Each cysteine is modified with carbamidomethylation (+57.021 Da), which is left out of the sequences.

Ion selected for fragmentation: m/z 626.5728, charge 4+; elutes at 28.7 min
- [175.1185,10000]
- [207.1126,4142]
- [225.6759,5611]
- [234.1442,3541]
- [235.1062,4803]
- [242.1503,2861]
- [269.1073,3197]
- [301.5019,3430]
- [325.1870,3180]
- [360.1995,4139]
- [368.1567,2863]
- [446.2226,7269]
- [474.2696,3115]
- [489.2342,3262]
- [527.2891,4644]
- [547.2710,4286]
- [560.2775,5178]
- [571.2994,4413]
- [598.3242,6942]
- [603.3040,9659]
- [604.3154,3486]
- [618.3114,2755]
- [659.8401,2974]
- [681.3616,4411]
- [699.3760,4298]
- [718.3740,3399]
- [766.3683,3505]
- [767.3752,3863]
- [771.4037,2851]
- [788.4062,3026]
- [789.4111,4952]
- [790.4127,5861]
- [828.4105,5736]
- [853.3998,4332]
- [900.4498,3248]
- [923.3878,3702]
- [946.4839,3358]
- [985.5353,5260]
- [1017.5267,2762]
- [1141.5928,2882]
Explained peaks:
175.1185 → y1 +R
360.1995 → y3 +GQ
489.2342 → y4 +E
560.2775 → y5 +A
603.3040 → y10++
659.8401 → y11++ +I
527.2891 → b4
598.3242 → b5 +A
699.3760 → b6 +T
828.4105 → b7 +E
771.4037 → y7-CH4SO
900.4498 → y8-CH4SO
1141.5928 → y10-CH4SO
571.2994 → y10-CH4SO++
681.3616 → b6-H2O
Best match: LRQEATEQGTAIIQEM(+15.99)KAEGQR (prob. 90%)
Error: +5.0 ppm; Intensity explained: 43%; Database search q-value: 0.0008; Protein's organism: Streptomyces peucetius; Observed mass: 2502.262 Da; Stretches of unproven order: L1-E4, Q8-A11, I13-K17, G20-Q21
Another precursor seems to contribute: YAAGVAVATPDSK, 2+, precursor 625.33. Ions: y2 234.1442, b2 235.1062, y4 446.2226, y5 547.2710, y6 618.3114, y8 788.4062

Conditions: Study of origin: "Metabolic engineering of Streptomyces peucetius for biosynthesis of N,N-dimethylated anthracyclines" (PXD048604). The sample is from Streptomyces peucetius subsp. caesius. Proteolysis: trypsin. Spectra were recorded on Q Exactive HF using HCD fragmentation.